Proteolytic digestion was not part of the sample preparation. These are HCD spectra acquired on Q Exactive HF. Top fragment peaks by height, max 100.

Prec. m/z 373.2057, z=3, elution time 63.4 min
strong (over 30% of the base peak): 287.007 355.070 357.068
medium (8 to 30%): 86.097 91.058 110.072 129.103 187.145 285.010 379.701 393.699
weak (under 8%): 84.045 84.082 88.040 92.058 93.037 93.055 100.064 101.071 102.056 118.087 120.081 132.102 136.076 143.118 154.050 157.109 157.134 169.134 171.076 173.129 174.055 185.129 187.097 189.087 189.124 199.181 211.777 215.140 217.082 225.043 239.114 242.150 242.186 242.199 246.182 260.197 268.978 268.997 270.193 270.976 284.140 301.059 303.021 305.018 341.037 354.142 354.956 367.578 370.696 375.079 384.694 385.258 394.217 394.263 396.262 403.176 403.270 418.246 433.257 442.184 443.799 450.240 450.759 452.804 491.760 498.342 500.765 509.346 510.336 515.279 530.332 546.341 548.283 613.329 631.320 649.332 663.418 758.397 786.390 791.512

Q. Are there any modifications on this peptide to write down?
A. No, none.

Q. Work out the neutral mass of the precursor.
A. M = (m/z − 1.00728) × 3 = 1116.595 Da.

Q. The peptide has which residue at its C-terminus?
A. That is valine (V).

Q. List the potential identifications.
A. RLYDTHITV (99%)

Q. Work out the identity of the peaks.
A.
m/z 118.09: y1
m/z 270.19: b2
m/z 433.26: b3
m/z 548.28: b4
m/z 649.33: b5
m/z 786.39: b6
m/z 393.70: b6 2+
m/z 450.24: b7 2+
m/z 500.77: b8 2+
m/z 631.32: b5-H2O
m/z 384.69: b6-H2O 2+
m/z 491.76: b8-H2O 2+
m/z 242.20: a2
m/z 758.40: a6
m/z 86.10: Imm-L/I
m/z 88.04: Imm-D
m/z 110.07: Imm-H
m/z 136.08: Imm-Y

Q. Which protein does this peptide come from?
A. Ubiquitin carboxyl-terminal hydrolase 11 (USP11, P51784), residues 253 to 261.

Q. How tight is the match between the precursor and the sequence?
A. Using the theoretical m/z of 373.2049, one obtains an error of +2.2 ppm.

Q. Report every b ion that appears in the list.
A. b2, b3, b4, b5, b6, b7 and b8.